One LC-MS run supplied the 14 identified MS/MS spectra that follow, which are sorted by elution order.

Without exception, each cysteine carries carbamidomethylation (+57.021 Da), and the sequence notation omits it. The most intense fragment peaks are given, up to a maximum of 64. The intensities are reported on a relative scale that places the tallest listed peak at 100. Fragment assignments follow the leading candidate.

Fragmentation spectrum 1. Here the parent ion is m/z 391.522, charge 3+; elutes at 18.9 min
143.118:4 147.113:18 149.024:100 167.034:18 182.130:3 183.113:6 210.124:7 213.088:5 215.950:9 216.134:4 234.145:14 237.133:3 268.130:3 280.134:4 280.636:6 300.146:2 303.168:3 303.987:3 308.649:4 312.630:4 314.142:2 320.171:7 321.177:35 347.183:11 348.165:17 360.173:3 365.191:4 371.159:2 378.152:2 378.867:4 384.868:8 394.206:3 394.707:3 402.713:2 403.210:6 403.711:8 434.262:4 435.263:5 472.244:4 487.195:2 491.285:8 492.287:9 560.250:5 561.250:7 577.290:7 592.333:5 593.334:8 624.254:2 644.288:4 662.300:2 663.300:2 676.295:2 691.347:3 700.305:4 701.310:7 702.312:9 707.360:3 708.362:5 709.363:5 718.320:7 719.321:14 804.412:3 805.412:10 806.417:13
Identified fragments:
147.113  y1
312.630  b5++
378.152  b6++
487.195  b4
624.254  b5
Top candidate: HYGEHMVTAK
Confidence: good
Probable second peptide in the scan: QVHPDTGISSK [z=3] - y2 234.145, y3 321.177, b3 365.191, y4 434.262, y5 491.285, y6 592.333, y7 707.360, y8 804.412

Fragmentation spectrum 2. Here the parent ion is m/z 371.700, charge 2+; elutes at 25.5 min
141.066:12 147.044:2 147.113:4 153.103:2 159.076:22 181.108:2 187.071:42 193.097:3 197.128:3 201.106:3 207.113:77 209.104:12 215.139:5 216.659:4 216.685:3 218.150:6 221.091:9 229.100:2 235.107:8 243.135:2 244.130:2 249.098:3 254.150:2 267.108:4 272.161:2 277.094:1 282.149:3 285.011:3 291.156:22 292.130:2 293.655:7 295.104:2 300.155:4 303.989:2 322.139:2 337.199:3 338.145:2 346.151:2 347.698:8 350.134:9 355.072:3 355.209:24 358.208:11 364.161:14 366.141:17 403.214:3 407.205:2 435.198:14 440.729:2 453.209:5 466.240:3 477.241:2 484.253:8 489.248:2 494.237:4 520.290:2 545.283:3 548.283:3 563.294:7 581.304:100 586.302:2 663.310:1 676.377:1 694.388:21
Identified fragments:
147.113  y1
244.130  y2-NH3
254.150  b3
293.655  y5++
358.208  y3
489.248  y4
586.302  y5
Top candidate: GVPMPNK
Confidence: good

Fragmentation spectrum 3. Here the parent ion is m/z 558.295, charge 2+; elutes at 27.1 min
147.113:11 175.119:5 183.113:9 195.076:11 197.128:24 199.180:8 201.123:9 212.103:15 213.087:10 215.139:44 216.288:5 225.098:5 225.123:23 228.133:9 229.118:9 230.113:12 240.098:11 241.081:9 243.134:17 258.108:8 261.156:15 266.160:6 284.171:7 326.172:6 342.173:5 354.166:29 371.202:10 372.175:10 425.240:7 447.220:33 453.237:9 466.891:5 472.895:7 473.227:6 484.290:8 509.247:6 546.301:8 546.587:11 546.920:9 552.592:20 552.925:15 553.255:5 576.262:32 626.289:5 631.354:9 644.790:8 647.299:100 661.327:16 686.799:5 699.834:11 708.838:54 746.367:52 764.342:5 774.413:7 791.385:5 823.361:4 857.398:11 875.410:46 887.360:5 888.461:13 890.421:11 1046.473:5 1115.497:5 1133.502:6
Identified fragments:
175.119  y1
228.133  b2
342.173  b3
546.301  y5
553.255  b5-NH3
661.327  y6
774.413  y7
888.461  y8
Top candidate: LNNLDSQGVR
Confidence: good
Probable second peptide in the scan: ELEVAEGEGGK [z=2] - y1 147.113, b2 243.134, y3 261.156, b3 372.175, y5 447.220, y6 576.262, y7 647.299, y8 746.367, y9 875.410

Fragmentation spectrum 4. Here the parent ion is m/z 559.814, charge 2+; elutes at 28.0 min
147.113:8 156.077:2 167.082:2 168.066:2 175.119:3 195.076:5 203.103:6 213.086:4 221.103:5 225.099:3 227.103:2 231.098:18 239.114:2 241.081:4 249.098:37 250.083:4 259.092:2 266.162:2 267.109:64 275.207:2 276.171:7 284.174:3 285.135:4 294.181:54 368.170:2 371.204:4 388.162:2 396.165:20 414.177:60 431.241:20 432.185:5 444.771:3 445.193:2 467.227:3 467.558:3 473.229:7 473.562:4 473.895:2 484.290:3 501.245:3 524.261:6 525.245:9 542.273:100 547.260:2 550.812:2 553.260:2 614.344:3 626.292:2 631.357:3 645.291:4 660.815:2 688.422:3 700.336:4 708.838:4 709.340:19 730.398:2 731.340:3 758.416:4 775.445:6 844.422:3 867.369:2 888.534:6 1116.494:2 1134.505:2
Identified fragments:
147.113  y1
203.103  a2
213.086  b2-H2O
231.098  b2
275.207  y2
444.771  y7++
550.812  precursor-H2O++
688.422  y5
731.340  b6
758.416  y6-NH3
775.445  y6
844.422  b7
888.534  y7
Top candidate: TEISHYLKK
Confidence: good

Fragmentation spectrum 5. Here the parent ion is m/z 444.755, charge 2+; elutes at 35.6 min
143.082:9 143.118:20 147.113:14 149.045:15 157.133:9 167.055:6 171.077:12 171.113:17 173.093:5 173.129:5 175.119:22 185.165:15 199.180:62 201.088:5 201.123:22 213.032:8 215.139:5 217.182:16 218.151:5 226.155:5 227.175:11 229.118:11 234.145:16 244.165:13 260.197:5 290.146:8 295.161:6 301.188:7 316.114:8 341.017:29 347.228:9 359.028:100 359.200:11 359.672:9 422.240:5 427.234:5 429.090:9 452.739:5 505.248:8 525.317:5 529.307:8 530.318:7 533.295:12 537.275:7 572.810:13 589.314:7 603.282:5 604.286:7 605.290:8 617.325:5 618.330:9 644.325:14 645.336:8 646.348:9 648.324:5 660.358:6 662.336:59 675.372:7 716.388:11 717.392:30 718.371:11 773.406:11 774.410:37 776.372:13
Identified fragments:
147.113  y1
199.180  a2
227.175  b2
234.145  y2
316.114  EAD internal
347.228  y3
533.295  y5
644.325  y6-H2O
662.336  y6
Top candidate: LIEADISK
Confidence: firm

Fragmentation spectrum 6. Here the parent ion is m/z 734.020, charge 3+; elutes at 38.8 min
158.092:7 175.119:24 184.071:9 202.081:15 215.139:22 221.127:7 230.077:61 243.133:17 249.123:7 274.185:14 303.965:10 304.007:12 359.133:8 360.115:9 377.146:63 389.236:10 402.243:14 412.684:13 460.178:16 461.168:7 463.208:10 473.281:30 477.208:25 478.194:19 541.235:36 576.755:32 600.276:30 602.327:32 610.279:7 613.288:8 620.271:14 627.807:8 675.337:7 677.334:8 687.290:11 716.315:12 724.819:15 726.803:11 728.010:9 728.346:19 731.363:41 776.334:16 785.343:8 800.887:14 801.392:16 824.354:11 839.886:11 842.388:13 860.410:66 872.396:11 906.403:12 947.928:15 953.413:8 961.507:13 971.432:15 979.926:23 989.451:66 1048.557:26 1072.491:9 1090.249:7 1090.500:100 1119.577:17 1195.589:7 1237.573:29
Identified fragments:
389.236  y3
412.684  b8++
477.208  b9++
541.235  b10++
576.755  b11++
600.276  b6
620.271  b12++
687.290  b7
726.803  b15-H2O++
728.010  precursor-H2O+++
728.346  precursor-NH3+++
776.334  b16-H2O++
785.343  b16++
800.887  y15++
801.392  y15++ isotope
824.354  b8
906.403  b18++
953.413  b9
961.507  y9
1048.557  y10
1119.577  y11
Top candidate: RAEAGDSHEQASGSSVLELEK
Confidence: good
Probable second peptide in the scan: NDFTEEEEAQVR [z=2] - y1 175.119, b2 230.077, y2 274.185, b3 377.146, y3 402.243, y4 473.281, b4 478.194, y6 731.363, y7 860.410, y8 989.451, y9 1090.500

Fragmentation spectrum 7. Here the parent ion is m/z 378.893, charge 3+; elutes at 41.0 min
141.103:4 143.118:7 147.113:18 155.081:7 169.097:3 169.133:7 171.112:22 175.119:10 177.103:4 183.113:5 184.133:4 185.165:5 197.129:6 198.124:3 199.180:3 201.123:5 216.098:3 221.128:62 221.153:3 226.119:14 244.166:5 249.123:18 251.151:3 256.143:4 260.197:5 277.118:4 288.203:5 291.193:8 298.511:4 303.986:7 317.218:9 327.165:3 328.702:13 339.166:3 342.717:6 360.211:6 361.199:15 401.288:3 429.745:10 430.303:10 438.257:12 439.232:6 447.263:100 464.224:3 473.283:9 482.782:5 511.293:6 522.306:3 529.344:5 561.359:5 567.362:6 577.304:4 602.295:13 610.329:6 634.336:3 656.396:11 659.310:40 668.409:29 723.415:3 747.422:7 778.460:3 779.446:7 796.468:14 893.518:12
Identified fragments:
141.103  AP-CO internal
143.118  a2
147.113  y1
169.097  AP internal
171.112  b2
198.124  PQ-CO internal
226.119  PQ internal
251.151  HL internal
260.197  y2
298.511  y8+++
317.218  y3
327.165  PQT internal
430.303  y4
438.257  y8-H2O++
447.263  y8++
464.224  PQTH internal
482.782  y9++
511.293  y10++
567.362  y5
668.409  y6
778.460  y7-H2O
779.446  y7-NH3
796.468  y7
893.518  y8
Top candidate: LGAPQTHLGLK
Confidence: firm

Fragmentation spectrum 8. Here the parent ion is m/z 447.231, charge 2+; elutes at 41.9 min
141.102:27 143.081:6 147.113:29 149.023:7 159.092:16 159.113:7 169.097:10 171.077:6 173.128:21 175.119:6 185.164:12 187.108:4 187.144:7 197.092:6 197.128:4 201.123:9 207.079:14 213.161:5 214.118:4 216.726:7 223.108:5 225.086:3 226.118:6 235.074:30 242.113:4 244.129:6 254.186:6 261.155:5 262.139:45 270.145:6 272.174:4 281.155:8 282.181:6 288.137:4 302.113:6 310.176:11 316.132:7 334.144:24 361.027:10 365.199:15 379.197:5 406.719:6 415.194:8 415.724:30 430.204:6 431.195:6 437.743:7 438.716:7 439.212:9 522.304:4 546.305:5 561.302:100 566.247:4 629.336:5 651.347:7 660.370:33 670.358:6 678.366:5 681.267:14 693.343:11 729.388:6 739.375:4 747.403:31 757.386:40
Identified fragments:
147.113  y1
159.092  W immonium
173.128  a2
201.123  b2
244.129  y2-NH3
261.155  y2
438.716  precursor-NH3++
546.305  y4
629.336  y5-CH4SO
693.343  y5
Top candidate: SLM(+15.99)WVNK
Confidence: good

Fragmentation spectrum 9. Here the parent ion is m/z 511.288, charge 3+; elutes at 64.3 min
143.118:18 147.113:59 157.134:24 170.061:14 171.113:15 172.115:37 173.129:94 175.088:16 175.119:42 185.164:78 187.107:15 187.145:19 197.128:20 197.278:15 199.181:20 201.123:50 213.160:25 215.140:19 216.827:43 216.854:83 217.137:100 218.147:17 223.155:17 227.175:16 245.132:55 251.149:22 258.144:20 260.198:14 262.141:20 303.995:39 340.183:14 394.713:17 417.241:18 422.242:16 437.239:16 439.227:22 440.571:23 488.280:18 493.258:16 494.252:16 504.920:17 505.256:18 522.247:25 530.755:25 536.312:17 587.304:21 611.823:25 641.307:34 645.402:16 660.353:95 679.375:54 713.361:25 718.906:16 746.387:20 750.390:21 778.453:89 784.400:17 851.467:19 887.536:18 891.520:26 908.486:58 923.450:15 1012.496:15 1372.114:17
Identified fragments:
147.113  y1
185.164  a2
213.160  b2
260.198  y2
440.571  y12+++
611.823  y11++
660.353  y12++
713.361  y6
784.400  y7
1012.496  y9
Top candidate: VLPPLEVASDNHLK
Confidence: firm

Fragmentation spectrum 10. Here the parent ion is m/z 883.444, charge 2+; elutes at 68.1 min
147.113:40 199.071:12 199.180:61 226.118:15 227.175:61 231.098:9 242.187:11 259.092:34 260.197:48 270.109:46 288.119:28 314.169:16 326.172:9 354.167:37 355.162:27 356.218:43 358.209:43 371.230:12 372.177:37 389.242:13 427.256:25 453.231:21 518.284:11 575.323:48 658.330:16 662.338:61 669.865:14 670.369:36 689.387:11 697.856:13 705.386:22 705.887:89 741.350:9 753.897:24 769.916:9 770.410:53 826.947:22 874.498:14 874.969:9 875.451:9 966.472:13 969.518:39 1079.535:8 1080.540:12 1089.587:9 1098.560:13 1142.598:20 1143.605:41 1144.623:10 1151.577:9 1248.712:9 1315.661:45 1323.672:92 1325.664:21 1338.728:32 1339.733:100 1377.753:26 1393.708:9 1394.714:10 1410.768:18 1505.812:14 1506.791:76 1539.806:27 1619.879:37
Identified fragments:
147.113  y1
231.098  a2
259.092  b2
314.169  ELA internal
354.167  b3-H2O
355.162  PQE internal
358.209  y3
372.177  b3
662.338  y11++
697.856  y12++
969.518  y8
1080.540  y9-H2O
1098.560  y9
1323.672  y11
1394.714  y12
Top candidate: EELAPQEPQWSLPNK
Confidence: firm
Probable second peptide in the scan: IIEAPVPEREIEEIK [z=2] - b2 227.175, y2 260.197, b3 356.218, y3 389.242, b4 427.256, y4 518.284, y11 1338.728

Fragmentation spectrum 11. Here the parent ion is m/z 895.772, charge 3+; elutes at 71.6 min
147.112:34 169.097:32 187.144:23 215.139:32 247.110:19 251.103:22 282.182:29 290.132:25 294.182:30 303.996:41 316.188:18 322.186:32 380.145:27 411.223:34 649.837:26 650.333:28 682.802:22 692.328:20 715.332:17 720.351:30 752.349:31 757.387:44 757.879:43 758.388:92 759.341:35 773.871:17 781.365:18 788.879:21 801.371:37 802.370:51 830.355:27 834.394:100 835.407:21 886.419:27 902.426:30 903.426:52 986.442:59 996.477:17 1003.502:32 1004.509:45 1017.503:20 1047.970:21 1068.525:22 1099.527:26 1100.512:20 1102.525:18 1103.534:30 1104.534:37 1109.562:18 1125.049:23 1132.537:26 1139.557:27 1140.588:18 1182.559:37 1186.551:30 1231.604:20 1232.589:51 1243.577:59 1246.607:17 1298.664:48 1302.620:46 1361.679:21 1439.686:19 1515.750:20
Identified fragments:
147.112  y1
294.182  y2
322.186  b3
692.328  b12++
720.351  y12++
773.871  b13++
788.879  y13++
834.394  y21+++
996.477  b9
1047.970  b18++
1068.525  y9
1109.562  b10
1125.049  y19++
1139.557  y10
1182.559  y20++
1246.607  b11
1302.620  y11
1439.686  y12
Top candidate: ALHDEESTIIHHYAFSENPTVFK
Confidence: firm

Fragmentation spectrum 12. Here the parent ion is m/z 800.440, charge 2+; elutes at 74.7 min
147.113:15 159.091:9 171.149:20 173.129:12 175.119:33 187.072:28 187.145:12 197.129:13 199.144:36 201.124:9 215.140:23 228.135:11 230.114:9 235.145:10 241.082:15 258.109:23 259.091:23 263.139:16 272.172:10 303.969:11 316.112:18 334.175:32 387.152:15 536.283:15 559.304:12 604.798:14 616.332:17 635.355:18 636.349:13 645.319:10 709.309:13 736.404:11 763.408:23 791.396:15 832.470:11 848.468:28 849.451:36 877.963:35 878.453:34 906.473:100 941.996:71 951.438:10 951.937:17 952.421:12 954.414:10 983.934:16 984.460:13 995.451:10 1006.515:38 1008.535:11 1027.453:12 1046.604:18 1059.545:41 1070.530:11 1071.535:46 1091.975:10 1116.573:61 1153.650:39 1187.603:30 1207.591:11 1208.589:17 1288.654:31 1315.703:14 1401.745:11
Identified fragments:
147.113  y1
171.149  a2
199.144  b2
230.114  TAG internal
559.304  y5
616.332  y6
763.408  y7
1059.545  y10
1116.573  y11
1187.603  y12
1288.654  y13
1401.745  y14
Top candidate: VVLTAGPAQFGPDLSK
Confidence: firm

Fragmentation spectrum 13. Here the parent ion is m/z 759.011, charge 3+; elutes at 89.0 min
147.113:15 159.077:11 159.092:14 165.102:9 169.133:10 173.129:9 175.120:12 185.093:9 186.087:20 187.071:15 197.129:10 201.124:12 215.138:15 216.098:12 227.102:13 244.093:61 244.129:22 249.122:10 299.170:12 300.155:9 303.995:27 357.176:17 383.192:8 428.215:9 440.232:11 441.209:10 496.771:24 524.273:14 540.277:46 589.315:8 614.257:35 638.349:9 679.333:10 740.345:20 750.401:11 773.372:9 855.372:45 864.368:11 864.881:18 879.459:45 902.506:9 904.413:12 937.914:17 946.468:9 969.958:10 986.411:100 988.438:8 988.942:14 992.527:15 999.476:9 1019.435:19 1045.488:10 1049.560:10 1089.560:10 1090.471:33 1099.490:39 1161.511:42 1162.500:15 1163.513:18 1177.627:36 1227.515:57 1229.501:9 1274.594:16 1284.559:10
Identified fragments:
147.113  y1
159.077  a2
159.092  W immonium
187.071  b2
300.155  b3
383.192  b4-H2O
614.257  y9++
855.372  y13-H2O++
937.914  y14++
988.438  y15++
988.942  y15++ isotope
1163.513  y9-CH4SO
1227.515  y9
Top candidate: GEITFSQWVPFM(+15.99)EEDCRK
Confidence: good
Probable second peptide in the scan: TTTHVPLELGQIMDSETFEK [z=3] - b4 441.209, y4 524.273, b5 540.277, y6 740.345, b8 879.459, y8 986.411, b10 1049.560, b11 1177.627

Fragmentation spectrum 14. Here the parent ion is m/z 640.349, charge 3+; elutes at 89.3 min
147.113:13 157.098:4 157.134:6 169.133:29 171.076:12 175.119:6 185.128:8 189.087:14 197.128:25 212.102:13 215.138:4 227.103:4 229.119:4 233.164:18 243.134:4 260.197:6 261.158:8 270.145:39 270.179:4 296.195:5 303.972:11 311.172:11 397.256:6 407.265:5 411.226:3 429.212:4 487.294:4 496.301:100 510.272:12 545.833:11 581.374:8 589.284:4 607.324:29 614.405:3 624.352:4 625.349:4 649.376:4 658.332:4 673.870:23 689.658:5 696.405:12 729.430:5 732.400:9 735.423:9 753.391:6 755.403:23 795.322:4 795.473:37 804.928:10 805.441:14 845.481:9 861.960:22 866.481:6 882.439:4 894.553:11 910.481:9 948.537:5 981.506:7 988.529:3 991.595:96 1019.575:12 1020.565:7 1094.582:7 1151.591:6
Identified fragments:
147.113  y1
169.133  a2
197.128  b2
311.172  b3
407.265  y3
607.324  y15+++
625.349  y10++
673.870  y11++
755.403  y12++
804.928  y13++
861.960  y14++
910.481  y15++
Top candidate: VPNVYPSDRLEIELFK
Confidence: firm

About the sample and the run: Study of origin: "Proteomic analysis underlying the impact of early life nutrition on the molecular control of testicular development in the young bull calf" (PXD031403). Source organism: Bos taurus. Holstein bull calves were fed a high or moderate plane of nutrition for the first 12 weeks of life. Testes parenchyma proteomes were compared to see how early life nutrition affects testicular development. Sample details: material: testes parenchyma. Protease: trypsin. The spectra come from Q Exactive, and fragmentation was by HCD.